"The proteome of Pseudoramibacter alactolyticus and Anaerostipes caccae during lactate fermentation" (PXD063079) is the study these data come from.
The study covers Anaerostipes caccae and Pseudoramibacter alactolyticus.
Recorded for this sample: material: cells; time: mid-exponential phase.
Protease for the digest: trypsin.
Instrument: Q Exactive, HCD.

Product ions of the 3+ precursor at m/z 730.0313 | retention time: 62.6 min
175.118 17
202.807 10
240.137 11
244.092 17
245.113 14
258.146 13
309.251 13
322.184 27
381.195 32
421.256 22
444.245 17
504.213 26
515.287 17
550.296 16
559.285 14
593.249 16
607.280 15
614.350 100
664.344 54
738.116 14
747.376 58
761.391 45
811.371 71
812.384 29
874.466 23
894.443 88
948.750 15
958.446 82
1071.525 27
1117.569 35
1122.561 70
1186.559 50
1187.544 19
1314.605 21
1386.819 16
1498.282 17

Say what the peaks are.
y(1) +R at 175.118, y(2) +F at 322.184, y(3) +V at 421.256, y(4) +E at 550.296, y(5) +N at 664.344, y(6) +M[Oxidation] at 811.371, y(7) +F at 958.446, y(8) +L at 1071.525, y(9) +D at 1186.559, y(10) +Q at 1314.605, b(2) +KE at 258.146, b(4) +SV at 444.245, b(5) +A at 515.287, b(6) +V at 614.350, b(7) +M[Oxidation] at 761.391, b(7)(2+) at 381.195, b(8) +L at 874.466, b(10) +QD at 1117.569, b(10)(2+) at 559.285, y(6)-CH4SO at 747.376, y(7)-CH4SO at 894.443, y(9)-CH4SO at 1122.561, b(2)-H2O at 240.137, internal-QD at 244.092, internal-M[Oxidation]LQD at 504.213

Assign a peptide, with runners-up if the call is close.
#1 KESVAVM[Oxidation]LQDLFM[Oxidation]NEVFR [almost certain, 99%]